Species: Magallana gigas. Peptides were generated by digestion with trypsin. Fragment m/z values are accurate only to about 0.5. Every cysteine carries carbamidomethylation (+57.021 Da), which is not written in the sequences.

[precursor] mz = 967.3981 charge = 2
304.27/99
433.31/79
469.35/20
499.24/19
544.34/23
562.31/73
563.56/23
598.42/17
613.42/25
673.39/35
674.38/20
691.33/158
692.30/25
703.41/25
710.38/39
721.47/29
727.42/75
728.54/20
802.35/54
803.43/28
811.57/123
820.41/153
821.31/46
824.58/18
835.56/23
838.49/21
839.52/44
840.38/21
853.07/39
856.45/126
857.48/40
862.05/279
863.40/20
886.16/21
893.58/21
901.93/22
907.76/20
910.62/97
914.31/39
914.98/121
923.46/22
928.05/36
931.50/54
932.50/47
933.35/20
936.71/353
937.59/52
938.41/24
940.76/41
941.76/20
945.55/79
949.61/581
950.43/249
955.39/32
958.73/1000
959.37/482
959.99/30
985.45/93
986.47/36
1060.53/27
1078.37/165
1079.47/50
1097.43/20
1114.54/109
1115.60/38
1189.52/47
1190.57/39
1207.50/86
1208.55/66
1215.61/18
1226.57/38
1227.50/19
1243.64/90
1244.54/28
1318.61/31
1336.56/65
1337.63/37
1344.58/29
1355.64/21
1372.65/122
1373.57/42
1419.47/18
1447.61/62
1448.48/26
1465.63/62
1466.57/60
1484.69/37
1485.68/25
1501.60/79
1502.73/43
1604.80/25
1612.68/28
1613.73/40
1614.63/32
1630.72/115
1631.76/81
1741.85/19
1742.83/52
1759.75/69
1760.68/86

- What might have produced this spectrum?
  NPTREEEEEEEEEER, probability 0.99

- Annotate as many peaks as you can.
  958.73 is precursor-H2O^2, 949.61 is y7, 959.37 is precursor-NH3^2, 862.05 is y13^2, 950.43 is y7 iso1, 1078.37 is y8, 691.33 is y5, 820.41 is y6, 856.45 is b7, 811.57 is y12^2, 1372.65 is b11, 1630.72 is b13, 1114.54 is b9, 304.27 is y2, 910.62 is y14^2, 985.45 is b8, 1243.64 is b10, 1207.50 is y9, 1760.68 is b14 iso1, 1631.76 is b13 iso1, 1501.60 is b12, 433.31 is y3, 727.42 is b6, 562.31 is y4, 1759.75 is b14, 1208.55 is y9 iso1, 1336.56 is y10, 1447.61 is y11-H2O, 1465.63 is y11, 1466.57 is y11 iso1, 931.50 is y7-H2O, 1079.47 is y8 iso1, 1189.52 is y9-H2O, 821.31 is y6 iso1, 839.52 is b7-NH3, 1502.73 is b12 iso1, 1373.57 is b11 iso1, 1613.73 is b13-NH3, 857.48 is b7 iso1, 710.38 is b6-NH3, 1115.60 is b9 iso1, 1226.57 is b10-NH3, 1337.63 is y10 iso1, 1484.69 is b12-NH3, 986.47 is b8 iso1, 673.39 is y5-H2O, 1614.63 is b13-NH3 iso1, 1318.61 is y10-H2O, 1344.58 is a11, 1244.54 is b10 iso1, 1612.68 is b13-H2O, 1060.53 is y8-H2O, 1448.48 is y11-H2O iso1, 692.30 is y5 iso1, 1485.68 is b12-NH3 iso1, 544.34 is y4-H2O, 840.38 is b7-NH3 iso1, 1355.64 is b11-NH3, 838.49 is b7-H2O, 1097.43 is b9-NH3, 728.54 is b6 iso1, 469.35 is b4, 1227.50 is b10-NH3 iso1, 598.42 is b5